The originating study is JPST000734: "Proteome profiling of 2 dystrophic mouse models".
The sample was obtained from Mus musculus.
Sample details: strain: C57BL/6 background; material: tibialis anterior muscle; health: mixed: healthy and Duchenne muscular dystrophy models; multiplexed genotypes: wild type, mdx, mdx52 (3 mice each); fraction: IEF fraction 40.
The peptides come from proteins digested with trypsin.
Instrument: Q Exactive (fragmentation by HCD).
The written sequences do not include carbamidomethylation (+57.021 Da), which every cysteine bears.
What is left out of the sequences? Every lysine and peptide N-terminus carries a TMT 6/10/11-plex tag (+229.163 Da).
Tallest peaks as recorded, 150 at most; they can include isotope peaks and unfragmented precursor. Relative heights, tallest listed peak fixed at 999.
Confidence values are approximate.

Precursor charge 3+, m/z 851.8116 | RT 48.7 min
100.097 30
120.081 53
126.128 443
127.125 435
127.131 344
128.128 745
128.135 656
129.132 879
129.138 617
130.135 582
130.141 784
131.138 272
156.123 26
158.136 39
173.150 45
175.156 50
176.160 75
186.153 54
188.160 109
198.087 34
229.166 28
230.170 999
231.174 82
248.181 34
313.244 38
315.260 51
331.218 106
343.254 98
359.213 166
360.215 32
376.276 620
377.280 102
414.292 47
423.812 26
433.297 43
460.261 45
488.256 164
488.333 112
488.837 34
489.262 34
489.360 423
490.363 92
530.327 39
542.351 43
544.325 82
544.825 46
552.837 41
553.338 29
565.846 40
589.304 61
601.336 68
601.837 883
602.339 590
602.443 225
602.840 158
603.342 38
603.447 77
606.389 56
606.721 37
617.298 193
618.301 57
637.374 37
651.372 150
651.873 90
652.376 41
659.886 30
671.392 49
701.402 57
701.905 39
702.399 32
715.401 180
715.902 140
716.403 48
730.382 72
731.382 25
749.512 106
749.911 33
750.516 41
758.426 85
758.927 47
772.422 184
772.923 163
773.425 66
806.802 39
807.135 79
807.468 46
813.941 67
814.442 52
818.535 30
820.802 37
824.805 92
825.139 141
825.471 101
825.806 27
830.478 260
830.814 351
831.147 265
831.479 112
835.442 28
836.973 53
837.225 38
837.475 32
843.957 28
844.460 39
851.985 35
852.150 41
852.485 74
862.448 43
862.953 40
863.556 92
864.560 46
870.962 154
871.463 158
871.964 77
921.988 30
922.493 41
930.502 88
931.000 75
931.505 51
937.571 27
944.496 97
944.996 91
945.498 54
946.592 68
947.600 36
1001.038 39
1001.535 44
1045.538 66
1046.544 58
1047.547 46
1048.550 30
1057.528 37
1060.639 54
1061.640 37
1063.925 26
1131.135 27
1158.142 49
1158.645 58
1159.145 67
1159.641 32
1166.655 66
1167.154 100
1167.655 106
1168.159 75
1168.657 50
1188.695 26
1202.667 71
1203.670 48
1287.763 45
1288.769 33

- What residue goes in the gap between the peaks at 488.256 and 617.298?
  Spacing 129.042 -> glutamate (E), residue mass 129.043.

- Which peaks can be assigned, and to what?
  230.170 whole tag, 601.837 b6^2, 129.132 reporter ion, 130.141 reporter ion, 128.128 reporter ion, 128.135 reporter ion, 376.276 y1, 129.138 reporter ion, 602.339 b6^2 isotope, 130.135 reporter ion, 126.128 reporter ion, 127.125 reporter ion, 489.360 y2, 830.814 p-CH4SO^3 isotope, 127.131 reporter ion, 131.138 reporter ion, 831.147 p-CH4SO^3 2nd isotope, 830.478 p-CH4SO^3, 602.443 y3, 617.298 b3, 772.422 b9^2, 715.401 b8^2, 359.213 b1, 488.256 b2, 772.923 b9^2 isotope, 602.840 b6^2 2nd isotope, 651.372 b7^2, 715.902 b8^2 isotope, 831.479 p-CH4SO^3 3rd isotope, 749.512 y4, 331.218 a1, 377.280 y1 isotope, 863.556 y5, 490.363 y2 isotope, 651.873 b7^2 isotope, 544.325 b5^2, 231.174 whole tag isotope, 603.447 y3 isotope, 730.382 b4, 1202.667 b6, 946.592 y6-CH4SO, 773.425 b9^2 2nd isotope, 589.304 a3, 618.301 b3 isotope, 1060.639 y7-CH4SO, 120.081 immonium F, 716.403 b8^2 2nd isotope, 1203.670 b6 isotope, 544.825 b5^2 isotope, 864.560 y5 isotope, 460.261 a2, 1287.763 y9-CH4SO, 652.376 b7^2 2nd isotope, 750.516 y4 isotope, 603.342 b6^2 3rd isotope, 1061.640 y7-CH4SO isotope, 947.600 y6-CH4SO isotope, 489.262 b2 isotope, 1288.769 y9-CH4SO isotope, 360.215 b1 isotope, 1188.695 y8-CH4SO, 731.382 b4 isotope

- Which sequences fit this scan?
  EEELKDVQNM(ox)NFLLK
Match confidence: secure

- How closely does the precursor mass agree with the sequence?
  A theoretical m/z of 851.8116 puts the error at 0.0 ppm.

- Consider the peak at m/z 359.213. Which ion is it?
  Peak m/z 359.213 -> b1: the first residue (E), charge 1+.

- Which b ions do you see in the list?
  b1, b2, b3, b4, b5, b6, b7, b8 and b9.

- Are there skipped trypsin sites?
  No cut occurred after K5, so the count is 1.